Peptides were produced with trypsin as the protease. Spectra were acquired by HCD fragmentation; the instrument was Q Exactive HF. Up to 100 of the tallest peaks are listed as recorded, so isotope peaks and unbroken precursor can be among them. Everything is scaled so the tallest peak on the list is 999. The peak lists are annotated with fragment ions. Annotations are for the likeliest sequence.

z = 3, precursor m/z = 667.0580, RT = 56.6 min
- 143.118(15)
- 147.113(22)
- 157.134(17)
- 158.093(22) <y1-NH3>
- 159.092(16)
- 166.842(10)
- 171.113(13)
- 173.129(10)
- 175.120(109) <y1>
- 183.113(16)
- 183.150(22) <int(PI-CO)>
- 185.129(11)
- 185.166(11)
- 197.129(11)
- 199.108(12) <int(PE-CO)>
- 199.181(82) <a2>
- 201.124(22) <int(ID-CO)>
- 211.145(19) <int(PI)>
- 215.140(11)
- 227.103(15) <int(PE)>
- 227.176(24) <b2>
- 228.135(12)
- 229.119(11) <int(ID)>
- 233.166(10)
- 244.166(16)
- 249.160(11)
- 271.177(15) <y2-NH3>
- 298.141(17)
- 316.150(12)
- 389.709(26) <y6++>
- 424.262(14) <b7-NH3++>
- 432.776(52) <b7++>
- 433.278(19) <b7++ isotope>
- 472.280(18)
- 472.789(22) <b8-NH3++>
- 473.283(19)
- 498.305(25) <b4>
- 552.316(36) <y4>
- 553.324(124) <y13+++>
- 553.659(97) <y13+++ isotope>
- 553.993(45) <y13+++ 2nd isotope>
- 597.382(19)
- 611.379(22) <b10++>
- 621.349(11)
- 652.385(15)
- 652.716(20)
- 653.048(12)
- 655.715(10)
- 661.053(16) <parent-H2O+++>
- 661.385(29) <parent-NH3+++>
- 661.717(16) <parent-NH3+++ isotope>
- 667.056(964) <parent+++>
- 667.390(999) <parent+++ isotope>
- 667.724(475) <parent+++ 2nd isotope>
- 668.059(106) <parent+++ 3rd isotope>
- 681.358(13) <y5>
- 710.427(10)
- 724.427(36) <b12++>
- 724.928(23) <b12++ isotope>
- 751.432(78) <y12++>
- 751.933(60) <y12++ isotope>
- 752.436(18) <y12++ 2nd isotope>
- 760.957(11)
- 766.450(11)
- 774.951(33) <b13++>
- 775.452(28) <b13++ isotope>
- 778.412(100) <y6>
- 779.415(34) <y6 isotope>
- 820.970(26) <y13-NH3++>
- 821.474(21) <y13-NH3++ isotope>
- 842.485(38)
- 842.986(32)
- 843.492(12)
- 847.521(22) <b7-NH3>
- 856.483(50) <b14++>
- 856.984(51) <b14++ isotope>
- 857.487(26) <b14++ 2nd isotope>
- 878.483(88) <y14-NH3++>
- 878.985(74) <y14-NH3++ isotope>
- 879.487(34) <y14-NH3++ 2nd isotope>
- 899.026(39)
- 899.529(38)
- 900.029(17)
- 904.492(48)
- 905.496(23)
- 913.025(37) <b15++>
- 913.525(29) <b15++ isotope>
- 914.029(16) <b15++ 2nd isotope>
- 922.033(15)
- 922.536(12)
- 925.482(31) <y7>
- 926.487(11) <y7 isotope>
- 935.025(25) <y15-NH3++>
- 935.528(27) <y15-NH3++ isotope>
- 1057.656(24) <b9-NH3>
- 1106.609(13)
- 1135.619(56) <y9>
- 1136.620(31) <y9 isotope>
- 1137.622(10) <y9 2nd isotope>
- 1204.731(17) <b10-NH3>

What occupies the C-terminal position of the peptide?
Arginine, i.e. R.

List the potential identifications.
LIDRPIRPLFPETYLR
Reliability: 0.99
Not ruled out: none